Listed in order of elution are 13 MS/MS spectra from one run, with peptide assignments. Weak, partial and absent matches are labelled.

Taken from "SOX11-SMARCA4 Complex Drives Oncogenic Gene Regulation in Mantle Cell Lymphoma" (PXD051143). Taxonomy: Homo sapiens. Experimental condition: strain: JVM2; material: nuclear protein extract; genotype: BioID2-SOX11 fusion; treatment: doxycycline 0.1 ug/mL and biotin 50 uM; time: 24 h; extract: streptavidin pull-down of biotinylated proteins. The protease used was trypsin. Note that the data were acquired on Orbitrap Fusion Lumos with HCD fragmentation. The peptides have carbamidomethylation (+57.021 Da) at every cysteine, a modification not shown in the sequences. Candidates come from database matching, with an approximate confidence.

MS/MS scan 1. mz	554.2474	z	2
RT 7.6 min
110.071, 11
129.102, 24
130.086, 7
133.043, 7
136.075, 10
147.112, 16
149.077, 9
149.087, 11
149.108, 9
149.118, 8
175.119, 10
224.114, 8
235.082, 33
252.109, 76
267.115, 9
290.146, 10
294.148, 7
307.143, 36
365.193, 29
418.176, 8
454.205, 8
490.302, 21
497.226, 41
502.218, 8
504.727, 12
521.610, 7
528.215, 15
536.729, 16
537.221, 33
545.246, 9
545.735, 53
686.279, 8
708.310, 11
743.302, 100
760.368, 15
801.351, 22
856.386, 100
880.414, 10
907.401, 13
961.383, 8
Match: NHLGSYECK
Confidence in the match: 99%
Share of listed intensity explained: 71%; Protein's organism: Homo sapiens; Residues whose order the peaks leave open: S5-E7
Annotated peaks: imm H = 110.071; y1-H2O = 129.102; y1-NH3 = 130.086; imm C(cam) = 133.043; imm Y = 136.075; y1 = 147.112; a2 = 224.114; b2-NH3 = 235.082; b2 = 252.109; y2 = 307.143; b3 = 365.193; y3-H2O = 418.176; y8²⁺ = 497.226; prec-H2O²⁺ = 545.246; prec-NH3²⁺ = 545.735; y5 = 686.279; y6 = 743.302; b7 = 801.351; y7 = 856.386; b8 = 961.383

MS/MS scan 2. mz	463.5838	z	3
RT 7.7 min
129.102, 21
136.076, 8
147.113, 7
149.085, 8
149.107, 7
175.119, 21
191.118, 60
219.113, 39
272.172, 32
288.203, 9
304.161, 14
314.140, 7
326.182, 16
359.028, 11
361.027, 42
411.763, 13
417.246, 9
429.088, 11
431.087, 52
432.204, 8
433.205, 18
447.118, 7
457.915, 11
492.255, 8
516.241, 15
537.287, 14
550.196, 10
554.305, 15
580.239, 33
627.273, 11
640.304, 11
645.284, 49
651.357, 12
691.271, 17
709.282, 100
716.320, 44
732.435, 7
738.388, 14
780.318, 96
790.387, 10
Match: GPGRPVSSPHELR
Confidence in the match: 90%
Share of listed intensity explained: 11%; Protein's organism: Homo sapiens; Residues whose order the peaks leave open: G1-S7
Annotated peaks: y1 = 175.119; y2 = 288.203; b7²⁺ = 326.182; y3 = 417.246; y4 = 554.305; b7 = 651.357; b8 = 738.388
Probable co-eluting peptide: FAEM[+15.9949]EER/2 at m/z 464.20, with b2 = 219.113; y2 = 304.161; y3 = 433.205; y4 = 580.239; y5 = 709.282; y6 = 780.318

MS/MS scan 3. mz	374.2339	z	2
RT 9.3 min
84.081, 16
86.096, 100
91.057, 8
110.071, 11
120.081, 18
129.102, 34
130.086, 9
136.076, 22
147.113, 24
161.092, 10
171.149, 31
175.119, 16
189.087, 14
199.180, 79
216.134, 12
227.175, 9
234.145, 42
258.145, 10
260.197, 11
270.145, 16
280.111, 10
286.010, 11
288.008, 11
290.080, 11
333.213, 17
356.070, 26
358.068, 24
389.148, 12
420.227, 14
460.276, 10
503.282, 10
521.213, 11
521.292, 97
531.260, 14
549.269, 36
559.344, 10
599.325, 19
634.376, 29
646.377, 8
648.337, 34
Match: LISTVSK
Confidence in the match: 98%
Share of listed intensity explained: 55%; Protein's organism: Homo sapiens; Residues whose order the peaks leave open: S3-T4
Annotated peaks: imm K-NH3 = 84.081; imm L/I = 86.096; y1-H2O = 129.102; y1-NH3 = 130.086; y1 = 147.113; int. ST-CO = 161.092; int. ST = 189.087; a2 = 199.180; y2-H2O = 216.134; b2 = 227.175; y2 = 234.145; y3 = 333.213; y5-H2O = 503.282; y5 = 521.292; y6 = 634.376

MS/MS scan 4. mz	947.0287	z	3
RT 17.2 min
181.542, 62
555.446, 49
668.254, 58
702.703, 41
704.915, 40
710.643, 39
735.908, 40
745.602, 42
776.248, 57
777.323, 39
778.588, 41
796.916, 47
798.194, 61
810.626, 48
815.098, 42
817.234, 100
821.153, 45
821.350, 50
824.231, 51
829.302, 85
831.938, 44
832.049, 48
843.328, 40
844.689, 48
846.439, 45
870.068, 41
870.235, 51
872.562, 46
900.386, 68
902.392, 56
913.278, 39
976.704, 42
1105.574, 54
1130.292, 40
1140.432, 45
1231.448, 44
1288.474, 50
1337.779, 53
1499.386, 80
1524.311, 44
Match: SHEM[+15.9949]ENVDSGEGPANEDEDIGDDSM[+15.9949]K
Confidence in the match: 60%
Annotated peaks: y6 = 668.254; b7 = 843.328; y10 = 1140.432; b11 = 1231.448; b12 = 1288.474

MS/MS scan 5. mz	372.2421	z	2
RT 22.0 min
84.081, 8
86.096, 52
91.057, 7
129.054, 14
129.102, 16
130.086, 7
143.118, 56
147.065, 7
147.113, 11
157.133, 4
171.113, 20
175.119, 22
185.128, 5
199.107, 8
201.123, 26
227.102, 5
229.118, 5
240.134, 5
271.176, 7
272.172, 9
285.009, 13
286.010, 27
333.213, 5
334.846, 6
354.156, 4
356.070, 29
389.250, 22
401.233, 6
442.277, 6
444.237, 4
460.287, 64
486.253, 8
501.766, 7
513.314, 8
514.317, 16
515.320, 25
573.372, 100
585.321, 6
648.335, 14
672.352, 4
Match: AVIATLR
Confidence in the match: 98%
Share of listed intensity explained: 54%; Protein's organism: Homo sapiens; Residues whose order the peaks leave open: A1-V2, T5-L6
Annotated peaks: imm L/I = 86.096; a2 = 143.118; int. IA-CO = 157.133; b2 = 171.113; y1 = 175.119; int. IA = 185.128; y2-NH3 = 271.176; y3 = 389.250; y4-H2O = 442.277; y4 = 460.287; y5 = 573.372

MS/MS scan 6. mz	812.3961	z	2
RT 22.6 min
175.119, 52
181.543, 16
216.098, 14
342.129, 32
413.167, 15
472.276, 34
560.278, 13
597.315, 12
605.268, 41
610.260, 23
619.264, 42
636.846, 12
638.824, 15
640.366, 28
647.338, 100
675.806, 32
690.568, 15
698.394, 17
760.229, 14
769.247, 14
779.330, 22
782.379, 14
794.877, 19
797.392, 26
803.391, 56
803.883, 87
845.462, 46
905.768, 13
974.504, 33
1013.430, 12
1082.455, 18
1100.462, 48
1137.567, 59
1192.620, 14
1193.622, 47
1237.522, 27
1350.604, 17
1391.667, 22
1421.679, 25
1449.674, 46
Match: SQDRYEFSSHIVR
Confidence in the match: 99%
Share of listed intensity explained: 69%; Residues whose order the peaks leave open: S1-Q2
Annotated peaks: y1 = 175.119; b2 = 216.098; y9-H2O²⁺ = 560.278; b10-H2O²⁺ = 610.260; b10²⁺ = 619.264; y10-NH3²⁺ = 638.824; y10²⁺ = 647.338; b11²⁺ = 675.806; y6 = 698.394; b6 = 779.330; prec-H2O²⁺ = 803.391; prec-NH3²⁺ = 803.883; y7 = 845.462; y8 = 974.504; b8 = 1013.430; b9-H2O = 1082.455; b9 = 1100.462; y9 = 1137.567; b10 = 1237.522; b11 = 1350.604; y11-NH3 = 1391.667; a12 = 1421.679; b12 = 1449.674

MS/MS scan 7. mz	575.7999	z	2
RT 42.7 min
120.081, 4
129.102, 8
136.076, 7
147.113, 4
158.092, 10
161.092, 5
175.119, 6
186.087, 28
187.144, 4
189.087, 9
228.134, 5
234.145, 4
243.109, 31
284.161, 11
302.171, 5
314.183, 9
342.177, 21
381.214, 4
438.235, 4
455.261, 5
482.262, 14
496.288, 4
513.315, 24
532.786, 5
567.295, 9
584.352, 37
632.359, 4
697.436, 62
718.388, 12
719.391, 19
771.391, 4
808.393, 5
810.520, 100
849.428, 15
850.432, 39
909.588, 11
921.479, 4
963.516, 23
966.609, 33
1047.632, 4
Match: STIMSHLFSK
Confidence in the match: 90%
Share of listed intensity explained: 13%; Protein's organism: Homo sapiens; Residues whose order the peaks leave open: S1-T2, S5-L7
Annotated peaks: imm F = 120.081; y1-H2O = 129.102; y1 = 147.113; a2 = 161.092; b2 = 189.087; y2 = 234.145; b3-H2O = 284.161; b3 = 302.171; y3 = 381.214; y6 = 718.388; y7 = 849.428
Probable co-eluting peptide: NAGVILAPLQR/2 at m/z 576.35, with y1 = 175.119; b2 = 186.087; b3 = 243.109; b4 = 342.177; b5 = 455.261; y4 = 513.315; y5 = 584.352; y6 = 697.436; y7 = 810.520; y8 = 909.588; y9 = 966.609

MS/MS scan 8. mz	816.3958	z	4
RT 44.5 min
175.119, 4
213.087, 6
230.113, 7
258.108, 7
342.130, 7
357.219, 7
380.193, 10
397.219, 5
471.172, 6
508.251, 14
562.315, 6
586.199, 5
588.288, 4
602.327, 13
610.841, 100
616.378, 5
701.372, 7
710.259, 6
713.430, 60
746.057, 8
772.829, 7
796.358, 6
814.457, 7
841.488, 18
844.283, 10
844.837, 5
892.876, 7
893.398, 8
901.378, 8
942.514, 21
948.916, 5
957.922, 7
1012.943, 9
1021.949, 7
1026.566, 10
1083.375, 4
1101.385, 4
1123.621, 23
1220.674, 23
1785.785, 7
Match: QEPDEEDEEPPHQQLLQPPGQQPSQLLR
Confidence in the match: 90%
Share of listed intensity explained: 82%; Protein's organism: Homo sapiens; Residues whose order the peaks leave open: Q1-E2, P3-E9, P10-Q14, G20-Q21, S24-L27
Annotated peaks: y1 = 175.119; int. PD = 213.087; a2 = 230.113; b2 = 258.108; int. EPD = 342.130; y6²⁺ = 357.219; int. QPPG = 380.193; int. EPDE = 471.172; int. PPGQQ = 508.251; y10²⁺ = 562.315; int. PDEED = 586.199; int. PPHQQ = 588.288; y11-NH3²⁺ = 602.327; y11²⁺ = 610.841; y5 = 616.378; int. PPHQQL = 701.372; b6-H2O = 710.259; y6 = 713.430; y7 = 841.488; b14²⁺ = 844.837; b15²⁺ = 901.378; b16-H2O²⁺ = 948.916; b16²⁺ = 957.922; b17-H2O²⁺ = 1012.943; b17²⁺ = 1021.949; y9 = 1026.566; b9-H2O = 1083.375; b9 = 1101.385; y10 = 1123.621; y11 = 1220.674

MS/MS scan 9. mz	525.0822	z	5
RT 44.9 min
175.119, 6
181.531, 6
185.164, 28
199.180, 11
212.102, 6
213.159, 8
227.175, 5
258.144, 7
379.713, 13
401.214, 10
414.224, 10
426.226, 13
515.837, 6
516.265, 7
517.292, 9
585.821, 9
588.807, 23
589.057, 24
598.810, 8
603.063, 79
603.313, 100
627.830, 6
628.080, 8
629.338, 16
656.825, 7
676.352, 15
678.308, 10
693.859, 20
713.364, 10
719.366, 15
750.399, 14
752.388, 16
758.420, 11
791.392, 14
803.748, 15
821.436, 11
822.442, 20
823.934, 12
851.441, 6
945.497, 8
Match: IVGPVEHDKFIESHALEFELRR
Confidence in the match: 99%
Share of listed intensity explained: 30%; Protein's organism: Homo sapiens; Residues whose order the peaks leave open: I1-V2, G3-P4, D8-K9, A15-R21
Annotated peaks: y1 = 175.119; a2 = 185.164; b2 = 213.159; y8²⁺ = 517.292; y9²⁺ = 585.821; y10²⁺ = 629.338; y16³⁺ = 676.352; y11²⁺ = 693.859; y17³⁺ = 719.366; y12²⁺ = 750.399; y18³⁺ = 752.388; y20³⁺ = 803.748; y13²⁺ = 823.934; y15²⁺ = 945.497

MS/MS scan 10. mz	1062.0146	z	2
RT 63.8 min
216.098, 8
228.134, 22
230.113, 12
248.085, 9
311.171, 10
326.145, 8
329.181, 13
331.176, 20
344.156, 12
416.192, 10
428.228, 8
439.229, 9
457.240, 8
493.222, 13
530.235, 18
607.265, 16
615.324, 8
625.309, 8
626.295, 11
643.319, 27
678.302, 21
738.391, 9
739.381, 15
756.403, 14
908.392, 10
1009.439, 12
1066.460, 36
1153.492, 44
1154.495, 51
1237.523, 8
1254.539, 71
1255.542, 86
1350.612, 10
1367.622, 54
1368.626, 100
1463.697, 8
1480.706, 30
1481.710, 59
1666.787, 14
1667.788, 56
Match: HYLDLSHATIEM[+15.9949]YTSIGR
Confidence in the match: 60%
Not ruled out: KGGAGGTRSAAGSSSGFHSWTR at M+1 [10%]
Annotated peaks (best match): y13-H2O = 1463.697; y13 = 1481.710

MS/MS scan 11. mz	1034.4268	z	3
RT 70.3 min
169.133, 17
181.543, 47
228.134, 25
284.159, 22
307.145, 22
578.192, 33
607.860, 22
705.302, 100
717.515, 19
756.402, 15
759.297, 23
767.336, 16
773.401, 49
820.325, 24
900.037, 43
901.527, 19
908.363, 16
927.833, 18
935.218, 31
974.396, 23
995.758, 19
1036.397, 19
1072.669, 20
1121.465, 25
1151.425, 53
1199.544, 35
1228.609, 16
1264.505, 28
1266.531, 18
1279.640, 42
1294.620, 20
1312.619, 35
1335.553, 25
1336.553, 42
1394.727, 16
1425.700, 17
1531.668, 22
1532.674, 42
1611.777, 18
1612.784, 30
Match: EALDTEEGEFMACSPVALDESDPDWCK
Confidence in the match: 90%
Share of listed intensity explained: 32%; Protein's organism: Homo sapiens; Residues whose order the peaks leave open: E1-E9, M11-S14, P15-V16, E20-S21, P23-W25, C26-K27
Annotated peaks: int. SPV = 284.159; y2 = 307.145; y5 = 705.302; y6 = 820.325; b9 = 974.396; y8 = 1036.397; b10 = 1121.465; y9 = 1151.425; y10 = 1264.505; y11 = 1335.553; y13 = 1531.668

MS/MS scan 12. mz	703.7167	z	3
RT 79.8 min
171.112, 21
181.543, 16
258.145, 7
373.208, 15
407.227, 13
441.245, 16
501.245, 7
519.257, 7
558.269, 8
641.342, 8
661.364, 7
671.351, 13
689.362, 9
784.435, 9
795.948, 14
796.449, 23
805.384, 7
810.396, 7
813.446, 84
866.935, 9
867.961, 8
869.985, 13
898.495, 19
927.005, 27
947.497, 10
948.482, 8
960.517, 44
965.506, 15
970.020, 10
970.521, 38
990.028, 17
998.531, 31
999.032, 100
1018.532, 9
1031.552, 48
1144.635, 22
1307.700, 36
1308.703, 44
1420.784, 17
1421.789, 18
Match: IGSGGFGLIYLAFPTNKPEK
Confidence in the match: 99%
Share of listed intensity explained: 66%; Protein's organism: Homo sapiens; Residues whose order the peaks leave open: G4-F6, G7-L8, P14-K17, P18-K20
Annotated peaks: b2 = 171.112; b3 = 258.145; y3 = 373.208; y7²⁺ = 407.227; int. PTNK = 441.245; b6-H2O = 501.245; b6 = 519.257; b7-H2O = 558.269; a8 = 661.364; b8-H2O = 671.351; b8 = 689.362; b9-H2O = 784.435; y14²⁺ = 795.948; y14²⁺ 13C = 796.449; y7 = 813.446; b10-H2O = 947.497; y8 = 960.517; b10 = 965.506; y18²⁺ = 970.020; y19²⁺ = 998.531; y9 = 1031.552; y10 = 1144.635; y11 = 1307.700; y11 13C = 1308.703; y12 = 1420.784; y12 13C = 1421.789

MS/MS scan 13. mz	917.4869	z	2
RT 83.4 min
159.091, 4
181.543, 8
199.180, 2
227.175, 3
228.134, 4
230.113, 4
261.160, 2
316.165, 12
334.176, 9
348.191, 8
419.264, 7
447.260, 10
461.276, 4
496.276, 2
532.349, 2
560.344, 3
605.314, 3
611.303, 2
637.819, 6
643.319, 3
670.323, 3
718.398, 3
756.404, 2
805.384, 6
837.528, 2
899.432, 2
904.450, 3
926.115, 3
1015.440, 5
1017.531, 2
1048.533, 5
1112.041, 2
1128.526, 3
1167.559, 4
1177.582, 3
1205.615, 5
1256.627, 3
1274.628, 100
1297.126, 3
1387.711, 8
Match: VSFLIPECGILSEELK
Confidence in the match: 90%
Share of listed intensity explained: 74%; Protein's organism: Homo sapiens; Residues whose order the peaks leave open: V1-F3, C8-I10, S12-K16
Annotated peaks: int. LI-CO = 199.180; int. LI = 227.175; int. FL = 261.160; b3-H2O = 316.165; b3 = 334.176; int. SFL = 348.191; a4 = 419.264; b4 = 447.260; int. SFLI = 461.276; a5 = 532.349; b5 = 560.344; y5 = 605.314; y11²⁺ = 637.819; int. PECGIL = 670.323; y6 = 718.398; y9 = 1048.533; y10 = 1177.582; y11-H2O = 1256.627; y11 = 1274.628; y12 = 1387.711